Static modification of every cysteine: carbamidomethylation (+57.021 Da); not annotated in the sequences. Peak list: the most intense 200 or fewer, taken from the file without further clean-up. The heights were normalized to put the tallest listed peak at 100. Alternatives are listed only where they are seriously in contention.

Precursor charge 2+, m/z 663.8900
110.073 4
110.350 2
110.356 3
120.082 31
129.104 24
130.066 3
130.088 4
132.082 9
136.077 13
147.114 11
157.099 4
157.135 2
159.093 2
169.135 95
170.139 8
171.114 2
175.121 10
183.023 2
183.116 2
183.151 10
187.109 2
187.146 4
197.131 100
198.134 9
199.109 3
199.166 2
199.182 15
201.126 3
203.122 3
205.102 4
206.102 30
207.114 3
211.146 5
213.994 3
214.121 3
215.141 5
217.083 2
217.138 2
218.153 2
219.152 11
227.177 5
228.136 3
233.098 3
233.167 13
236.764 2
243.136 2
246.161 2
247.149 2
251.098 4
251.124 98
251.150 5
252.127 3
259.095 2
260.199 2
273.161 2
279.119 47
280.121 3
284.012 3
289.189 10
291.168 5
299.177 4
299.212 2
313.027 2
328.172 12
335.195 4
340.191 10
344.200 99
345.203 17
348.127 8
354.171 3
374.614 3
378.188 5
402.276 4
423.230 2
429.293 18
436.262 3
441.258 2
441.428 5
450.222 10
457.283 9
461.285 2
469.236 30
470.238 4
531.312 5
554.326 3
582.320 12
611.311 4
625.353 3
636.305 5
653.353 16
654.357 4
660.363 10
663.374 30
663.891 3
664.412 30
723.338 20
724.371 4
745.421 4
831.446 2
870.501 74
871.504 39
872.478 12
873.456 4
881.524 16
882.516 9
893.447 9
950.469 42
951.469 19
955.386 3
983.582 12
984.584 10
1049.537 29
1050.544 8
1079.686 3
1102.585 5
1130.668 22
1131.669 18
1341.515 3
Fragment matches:
y1+ +K 147.114
y2+ +A 218.153
y3+ +A 289.189
y4+ +I 402.276
y5+ +E 531.312
y6+ +E 660.363
y8+ +PL 870.501
y9+ +I 983.582
y10+ +F 1130.668
b2+ +PV 197.131
b3+ +F 344.200
b4+ +I 457.283
y1-H2O+ 129.104
y1-NH3+ 130.088
y2-NH3+ 201.126
a2+ 169.135
a4+ 429.293
parent++ 663.891
int. IP-CO 183.151
int. IP 211.146
int. LE-CO 215.141
int. LE 243.136
int. EE 259.095
int. PLE 340.191
int. PLEE 469.236
int. PLEEI 582.320
int. PLEEIA 653.353
immonium F 120.082
a2+ M+1 170.139
b2+ M+1 198.134
b3+ M+1 345.203
int. PLEE M+1 470.238
int. PLEEIA M+1 654.357
y8+ M+1 871.504
y9+ M+1 984.584
y10+ M+1 1131.669
Best candidate: PVFIPLEEIAAK - 99%
Modified residues: none
Molecular formula: C64H103N13O17
Theoretical neutral mass: 1325.7595 Da
Mass error: +4.5 ppm
Observed mass: 1325.765 Da
Residues whose order the peaks leave open: P1-V2, P5-L6

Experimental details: Biological source: Homo sapiens. Precursors were fragmented using HCD.